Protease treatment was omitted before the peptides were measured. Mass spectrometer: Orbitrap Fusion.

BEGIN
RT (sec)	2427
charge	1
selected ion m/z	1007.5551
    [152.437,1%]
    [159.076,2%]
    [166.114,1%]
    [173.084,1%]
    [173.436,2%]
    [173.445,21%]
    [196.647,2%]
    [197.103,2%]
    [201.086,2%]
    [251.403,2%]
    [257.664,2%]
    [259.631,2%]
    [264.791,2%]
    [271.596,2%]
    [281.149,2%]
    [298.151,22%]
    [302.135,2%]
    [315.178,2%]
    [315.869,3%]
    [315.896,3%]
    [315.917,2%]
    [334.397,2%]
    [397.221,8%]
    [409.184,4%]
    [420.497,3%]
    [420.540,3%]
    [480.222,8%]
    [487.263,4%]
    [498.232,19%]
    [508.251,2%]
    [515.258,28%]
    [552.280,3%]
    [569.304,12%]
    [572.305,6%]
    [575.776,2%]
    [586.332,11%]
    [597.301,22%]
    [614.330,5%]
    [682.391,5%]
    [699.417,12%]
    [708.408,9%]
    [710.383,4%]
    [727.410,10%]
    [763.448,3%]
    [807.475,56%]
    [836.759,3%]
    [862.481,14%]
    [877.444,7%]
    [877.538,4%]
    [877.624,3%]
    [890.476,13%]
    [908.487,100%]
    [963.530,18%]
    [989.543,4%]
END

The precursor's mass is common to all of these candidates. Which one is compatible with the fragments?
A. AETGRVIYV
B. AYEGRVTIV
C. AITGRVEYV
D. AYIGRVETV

Answer: A, AETGRVIYV. Matched b and y ions per candidate: 8 for A, 1 for B, 3 for C and 1 for D.

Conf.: 99%
Interpreted peaks: {"y2": 281.15, "y7": 807.48, "b2": 201.09, "b3": 302.14, "b5": 515.26, "b6": 614.33, "b7": 727.41, "b8": 890.48, "b5-NH3": 498.23, "b6-NH3": 597.30, "b7-NH3": 710.38, "a5": 487.26, "a6": 586.33, "a7": 699.42, "a8": 862.48, "prec-H2O": 989.54, "TGR internal": 315.18}